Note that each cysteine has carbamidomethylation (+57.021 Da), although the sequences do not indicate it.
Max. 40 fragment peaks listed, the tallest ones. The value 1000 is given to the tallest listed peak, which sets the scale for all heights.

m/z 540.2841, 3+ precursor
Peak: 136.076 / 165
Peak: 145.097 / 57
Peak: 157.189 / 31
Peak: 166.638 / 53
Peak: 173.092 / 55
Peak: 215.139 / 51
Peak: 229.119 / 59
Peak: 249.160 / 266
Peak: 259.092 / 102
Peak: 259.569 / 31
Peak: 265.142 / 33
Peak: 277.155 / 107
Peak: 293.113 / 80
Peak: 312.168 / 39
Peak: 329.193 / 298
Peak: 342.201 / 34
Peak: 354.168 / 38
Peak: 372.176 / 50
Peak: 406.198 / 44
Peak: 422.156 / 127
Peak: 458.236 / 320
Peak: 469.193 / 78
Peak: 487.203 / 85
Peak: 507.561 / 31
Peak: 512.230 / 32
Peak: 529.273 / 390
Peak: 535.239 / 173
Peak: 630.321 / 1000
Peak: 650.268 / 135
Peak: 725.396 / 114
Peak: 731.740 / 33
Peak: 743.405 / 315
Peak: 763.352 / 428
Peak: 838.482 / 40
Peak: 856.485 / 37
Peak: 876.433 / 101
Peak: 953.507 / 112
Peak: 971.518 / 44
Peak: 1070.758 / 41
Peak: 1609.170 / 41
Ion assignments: 329.193 is y3 +GPR, 458.236 is y4 +E, 529.273 is y5 +A, 265.142 is y5^2, 630.321 is y6 +T, 743.405 is y7 +L, 856.485 is y8 +I, 971.518 is y9 +D, 277.155 is b2 +IY, 406.198 is b3 +E, 535.239 is b4 +E, 763.352 is b6 +ID, 876.433 is b7 +I, 312.168 is y3-NH3, 725.396 is y7-H2O, 838.482 is y8-H2O, 953.507 is y9-H2O, 249.160 is a2, 145.097 is TA-CO internal, 173.092 is TA internal, 215.139 is LT internal, 229.119 is ID internal, 259.092 is EE internal, 293.113 is YE internal, 342.201 is IDI internal, 354.168 is EEI-H2O internal, 372.176 is EEI internal, 422.156 is YEE internal, 487.203 is EEID internal, 136.076 is imm(Y)
Suggested sequence: IYEEIDILTAEGPR
Confidence in the match: 0.99
Elemental formula: C72H115N17O25; Calculated mass: 1617.8250 Da; Precursor mass error: +3.4 ppm; Matched intensity: 90%; Backbone bonds with an ion: 10 of 13; Protein: Titin (TTN, Q8WZ42); Location: 4164-4177; Organism: Homo sapiens; Precursor neutral mass: 1617.830 Da

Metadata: This one is from Homo sapiens. The sample: clinical group: histologically normal; time: adult; material: heart; extract: basic reversed-phase peptide fractionation; method: basic reversed-phase fractionation, LTQ Orbitrap Velos; fraction: 06. The method of fragmentation was HCD.